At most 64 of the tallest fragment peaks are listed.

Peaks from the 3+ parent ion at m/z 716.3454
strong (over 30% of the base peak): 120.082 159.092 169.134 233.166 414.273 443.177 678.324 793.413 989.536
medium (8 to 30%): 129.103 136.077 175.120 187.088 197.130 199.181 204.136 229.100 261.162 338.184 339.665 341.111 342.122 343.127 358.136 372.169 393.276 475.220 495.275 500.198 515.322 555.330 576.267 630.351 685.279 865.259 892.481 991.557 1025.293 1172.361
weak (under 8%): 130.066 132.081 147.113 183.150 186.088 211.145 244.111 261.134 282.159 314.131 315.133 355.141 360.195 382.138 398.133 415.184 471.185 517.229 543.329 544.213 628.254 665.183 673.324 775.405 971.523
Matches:
1. C[+39.9949]IWGQGDGSTIPVYDTPIGK (moderate, 70%)
Peak annotations:
129.103  y(1)-H2O
136.077  imm(Y)
147.113  y(1)
159.092  imm(W)
169.134  int PV-CO
183.150  int IP-CO
186.088  int GQ
197.130  int PV
204.136  y(2)
211.145  int IP
229.100  a(2)
244.111  int WG
358.136  int GQGD
360.195  int PVY
372.169  int WGQ
414.273  y(4)
415.184  a(3)
443.177  b(3)
475.220  int PVYD
495.275  y(9)^2
500.198  b(4)
515.322  y(5)
576.267  int PVYDT
628.254  b(5)
630.351  y(6)
673.324  int PVYDTP
685.279  b(6)
775.405  y(7)-H2O
793.413  y(7)
892.481  y(8)
971.523  y(9)-H2O
989.536  y(9)

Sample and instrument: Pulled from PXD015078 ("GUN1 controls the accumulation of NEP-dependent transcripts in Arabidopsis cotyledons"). The sample originates from Arabidopsis thaliana. Experimental condition: strain: Col-0; genotype: wild type; material: seedlings (cotyledons); treatment: none (no lincomycin); time: 6 days after sowing; extract: soluble protein fraction. Proteolysis was carried out with trypsin. The instrument in this experiment was Q Exactive.